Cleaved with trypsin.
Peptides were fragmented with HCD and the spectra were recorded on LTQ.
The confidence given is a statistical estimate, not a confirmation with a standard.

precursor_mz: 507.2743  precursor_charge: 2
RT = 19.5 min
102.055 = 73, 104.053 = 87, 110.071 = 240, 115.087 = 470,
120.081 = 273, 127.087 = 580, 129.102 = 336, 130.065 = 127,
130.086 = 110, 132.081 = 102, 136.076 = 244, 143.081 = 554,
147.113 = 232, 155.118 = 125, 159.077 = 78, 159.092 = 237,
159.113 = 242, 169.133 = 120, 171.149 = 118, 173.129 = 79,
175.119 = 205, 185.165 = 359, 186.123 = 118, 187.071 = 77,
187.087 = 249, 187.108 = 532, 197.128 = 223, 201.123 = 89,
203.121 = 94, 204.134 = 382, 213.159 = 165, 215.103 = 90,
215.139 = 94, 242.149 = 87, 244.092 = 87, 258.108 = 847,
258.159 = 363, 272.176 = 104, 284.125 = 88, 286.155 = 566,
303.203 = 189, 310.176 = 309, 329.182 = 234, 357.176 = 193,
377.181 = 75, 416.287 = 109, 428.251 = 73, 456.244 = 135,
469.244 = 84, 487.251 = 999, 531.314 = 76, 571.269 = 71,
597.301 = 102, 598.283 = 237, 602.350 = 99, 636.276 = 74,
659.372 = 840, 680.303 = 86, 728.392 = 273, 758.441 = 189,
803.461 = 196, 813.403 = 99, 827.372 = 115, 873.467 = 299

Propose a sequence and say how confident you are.
VWIQPGEGK
Conf.: confident
Other contenders: -

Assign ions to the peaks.
- imm E, 102.055
- y1-H2O+, 129.102
- y1-NH3+, 130.086
- y1+, 147.113
- imm W, 159.092
- y2-H2O+, 186.123
- y4-NH3++, 187.087
- y2-NH3+, 187.108
- y2+, 204.134
- int(GEG), 244.092
- a2+, 258.159
- int(PGE), 284.125
- b2+, 286.155
- y5-H2O+, 469.244
- y5+, 487.251
- y6-H2O+, 597.301
- y6-NH3+, 598.283
- y7+, 728.392